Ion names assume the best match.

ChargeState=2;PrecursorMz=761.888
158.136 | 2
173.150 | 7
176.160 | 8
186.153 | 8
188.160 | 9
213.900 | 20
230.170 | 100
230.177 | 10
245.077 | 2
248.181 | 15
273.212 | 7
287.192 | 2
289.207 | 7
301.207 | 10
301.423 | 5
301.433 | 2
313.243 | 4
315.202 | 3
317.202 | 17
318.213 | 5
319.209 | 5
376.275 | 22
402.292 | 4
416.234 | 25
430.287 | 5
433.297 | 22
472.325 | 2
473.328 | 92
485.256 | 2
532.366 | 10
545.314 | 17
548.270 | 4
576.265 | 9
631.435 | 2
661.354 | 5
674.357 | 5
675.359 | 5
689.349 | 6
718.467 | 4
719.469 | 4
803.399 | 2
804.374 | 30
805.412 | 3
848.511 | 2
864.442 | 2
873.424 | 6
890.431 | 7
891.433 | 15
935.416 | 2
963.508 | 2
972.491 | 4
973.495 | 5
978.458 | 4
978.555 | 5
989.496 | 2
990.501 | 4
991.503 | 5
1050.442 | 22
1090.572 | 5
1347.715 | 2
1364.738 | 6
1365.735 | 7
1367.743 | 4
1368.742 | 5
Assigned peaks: y1 at 376.28, y2 at 473.33, b1 at 301.21, b2 at 416.23, b3 at 576.27, b4 at 689.35, b5 at 804.37, b6 at 935.42, b7 at 1050.44, a1 at 273.21, a3 at 548.27, a4 at 661.35, whole tag at 230.17
Leading candidate: (tmt)-ADC(cam)LDMDPK(tmt), probability 99%
Formula: C58[13C]8H109N13[15N]2O21S2
Monoisotopic mass: 1521.7573 Da
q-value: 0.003
Further peaks fit a co-eluting peptide: (tmt)-SLDEESVVGK(tmt) [z=2] - b2 at 430.29, y2 at 433.30, y3 at 532.37, b3 at 545.31, y4 at 631.44, b4 at 674.36, y5 at 718.47, b5 at 803.40, b6 at 890.43, b7 at 989.50

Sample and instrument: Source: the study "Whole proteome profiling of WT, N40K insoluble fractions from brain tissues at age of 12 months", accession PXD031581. Sample organism: Mus musculus. Sample details: run type: fraction series; material: hippocampus; time: 12 months of age; extract: RIPA-insoluble fraction (8 M urea, 2% SDS); tmt mix: wild type and N40K transgenic; fraction: 30. Cleavage enzyme: trypsin. Precursors were fragmented using HCD; instrument: Q Exactive HF.